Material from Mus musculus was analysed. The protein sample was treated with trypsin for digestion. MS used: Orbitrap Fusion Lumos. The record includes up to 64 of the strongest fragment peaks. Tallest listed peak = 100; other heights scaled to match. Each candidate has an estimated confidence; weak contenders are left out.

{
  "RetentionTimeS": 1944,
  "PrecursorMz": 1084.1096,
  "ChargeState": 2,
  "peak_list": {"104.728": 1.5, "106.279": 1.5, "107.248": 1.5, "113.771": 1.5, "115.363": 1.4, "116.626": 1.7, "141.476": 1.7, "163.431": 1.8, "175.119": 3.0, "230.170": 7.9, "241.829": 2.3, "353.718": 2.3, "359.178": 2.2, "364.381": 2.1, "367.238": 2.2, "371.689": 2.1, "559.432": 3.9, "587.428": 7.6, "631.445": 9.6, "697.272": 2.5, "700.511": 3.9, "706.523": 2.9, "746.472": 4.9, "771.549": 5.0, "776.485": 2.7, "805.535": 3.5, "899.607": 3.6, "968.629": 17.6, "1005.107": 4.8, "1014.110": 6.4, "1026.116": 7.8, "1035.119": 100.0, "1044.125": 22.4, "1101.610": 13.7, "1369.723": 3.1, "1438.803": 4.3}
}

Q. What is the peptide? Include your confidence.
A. [TMT6plex]-K[TMT6plex]LAQS[Phospho]PEEDK[TMT6plex]VR
Assignment confidence: 99%
Runners-up: none found

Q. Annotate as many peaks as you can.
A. 1035.119 is p-H3PO4++, 968.629 is b5-H3PO4+, 1101.610 is y7+, 631.445 is y3+, 230.170 is whole tag, 587.428 is b1+, 771.549 is b3+, 746.472 is y4+, 1438.803 is b9-H3PO4+, 700.511 is b2+, 559.432 is a1+, 899.607 is b4+, 1369.723 is y10-H3PO4+, 175.119 is y1+